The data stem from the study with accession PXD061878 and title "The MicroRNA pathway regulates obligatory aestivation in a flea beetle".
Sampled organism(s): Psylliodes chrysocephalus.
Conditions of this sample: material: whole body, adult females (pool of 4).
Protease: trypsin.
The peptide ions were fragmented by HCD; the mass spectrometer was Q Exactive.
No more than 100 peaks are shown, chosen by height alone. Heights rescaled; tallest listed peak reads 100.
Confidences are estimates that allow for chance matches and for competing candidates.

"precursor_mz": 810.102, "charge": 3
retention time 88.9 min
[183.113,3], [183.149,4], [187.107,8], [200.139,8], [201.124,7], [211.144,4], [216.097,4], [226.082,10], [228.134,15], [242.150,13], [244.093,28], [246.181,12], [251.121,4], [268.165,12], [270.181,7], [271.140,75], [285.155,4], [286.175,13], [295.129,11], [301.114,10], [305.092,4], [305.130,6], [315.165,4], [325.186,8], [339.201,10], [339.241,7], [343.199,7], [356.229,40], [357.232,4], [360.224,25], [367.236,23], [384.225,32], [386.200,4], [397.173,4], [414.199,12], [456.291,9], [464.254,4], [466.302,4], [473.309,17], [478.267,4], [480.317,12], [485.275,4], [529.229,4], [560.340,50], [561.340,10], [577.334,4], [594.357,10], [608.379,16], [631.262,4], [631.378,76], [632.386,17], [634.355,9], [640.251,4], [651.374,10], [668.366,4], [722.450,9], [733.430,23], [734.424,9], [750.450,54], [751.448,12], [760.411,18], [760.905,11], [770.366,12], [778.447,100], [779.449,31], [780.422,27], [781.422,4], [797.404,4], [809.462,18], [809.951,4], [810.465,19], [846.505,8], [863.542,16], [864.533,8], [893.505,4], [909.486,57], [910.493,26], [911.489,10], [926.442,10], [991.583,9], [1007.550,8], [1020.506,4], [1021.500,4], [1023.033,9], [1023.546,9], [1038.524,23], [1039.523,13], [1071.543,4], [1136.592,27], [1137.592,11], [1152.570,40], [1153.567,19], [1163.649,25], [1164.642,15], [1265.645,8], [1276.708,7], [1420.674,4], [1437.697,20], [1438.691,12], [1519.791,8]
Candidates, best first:
- VGNLPLGVIQGDINEMFASLNVK	99%
PTMs: none | Chemical formula: C108H178N28O33S | Theoretical neutral mass: 2427.2832 Da | Backbone bonds with an ion: 18 of 22 | Protein's organism: Psylliodes chrysocephalus | Termini: one end was not made by the enzyme | Residues the ladder does not order: V1-G2, P5-L6, G11-D12, V22-K23
Interpreted peaks: 183.113 [SL-H2O internal], 183.149 [LP-CO internal], 200.139 [NL-CO internal], 201.124 [SL internal], 211.144 [LP internal], 216.097 [NE-CO internal], 226.082 [NE-H2O internal], 228.134 [NL internal], 242.150 [IQ internal], 244.093 [NE internal], 246.181 [y2], 268.165 [PLG internal], 270.181 [LGV internal], 271.140 [b3], 285.155 [GNL internal], 301.114 [QGD internal], 315.165 [SLN internal], 325.186 [NLP internal], 343.199 [y3-NH3], 356.229 [a4], 357.232 [a4 13C], 360.224 [y3], 384.225 [b4], 386.200 [ASLN internal], 414.199 [IQGD internal], 464.254 [b5-NH3], 473.309 [y4], 480.317 [PLGVI internal], 560.340 [y5], 561.340 [y5 13C], 577.334 [b6-NH3], 594.357 [b6], 608.379 [PLGVIQ internal], 631.378 [y6], 632.386 [y6 13C], 634.355 [b7-NH3], 651.374 [b7], 722.450 [a8], 733.430 [b8-NH3], 750.450 [b8], 751.448 [b8 13C], 778.447 [y7], 779.449 [y7 13C], 846.505 [b9-NH3], 863.542 [b9], 909.486 [y8], 910.493 [y8 13C], 911.489 [y8 13C2], 991.583 [b10], 1020.506 [y9-H2O], 1021.500 [y9-NH3], 1023.033 [y19 2+], 1038.524 [y9], 1039.523 [y9 13C], 1136.592 [y21 2+], 1152.570 [y10], 1153.567 [y10 13C], 1163.649 [b12], 1265.645 [y11], 1276.708 [b13], 1420.674 [y13-NH3], 1437.697 [y13], 1438.691 [y13 13C], 1519.791 [b15]